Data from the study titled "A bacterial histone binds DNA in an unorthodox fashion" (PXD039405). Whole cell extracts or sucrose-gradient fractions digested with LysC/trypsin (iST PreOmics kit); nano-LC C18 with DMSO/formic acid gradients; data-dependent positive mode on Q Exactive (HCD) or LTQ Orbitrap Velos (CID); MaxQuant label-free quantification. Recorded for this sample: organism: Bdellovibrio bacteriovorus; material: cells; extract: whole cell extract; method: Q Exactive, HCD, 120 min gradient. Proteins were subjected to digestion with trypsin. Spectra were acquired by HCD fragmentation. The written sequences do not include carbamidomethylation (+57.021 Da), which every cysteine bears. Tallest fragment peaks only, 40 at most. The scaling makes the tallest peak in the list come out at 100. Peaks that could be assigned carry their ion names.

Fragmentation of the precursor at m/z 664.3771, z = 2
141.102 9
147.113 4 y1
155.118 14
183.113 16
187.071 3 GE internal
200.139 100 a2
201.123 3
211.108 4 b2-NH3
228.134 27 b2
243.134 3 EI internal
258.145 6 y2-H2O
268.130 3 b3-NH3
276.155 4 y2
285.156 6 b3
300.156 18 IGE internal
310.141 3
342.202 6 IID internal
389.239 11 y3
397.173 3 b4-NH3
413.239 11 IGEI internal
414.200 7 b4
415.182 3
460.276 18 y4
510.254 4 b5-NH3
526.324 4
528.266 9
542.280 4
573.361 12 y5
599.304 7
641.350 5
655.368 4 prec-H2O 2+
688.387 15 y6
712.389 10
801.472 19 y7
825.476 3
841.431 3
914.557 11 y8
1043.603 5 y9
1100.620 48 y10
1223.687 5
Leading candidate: NIGEIIDIALEK [high]
Modifications: none; Molecular formula: C59H102N14O20; Calculated monoisotopic mass: 1326.7395 Da; Error: +0.1 ppm; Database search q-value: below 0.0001; Protein: site-specific DNA-methyltransferase (adenine-specific) (hsdM, Q6MH61); Protein positions: 92-103; Organism: Bdellovibrio bacteriovorus; Order not shown by the fragments: N1-I2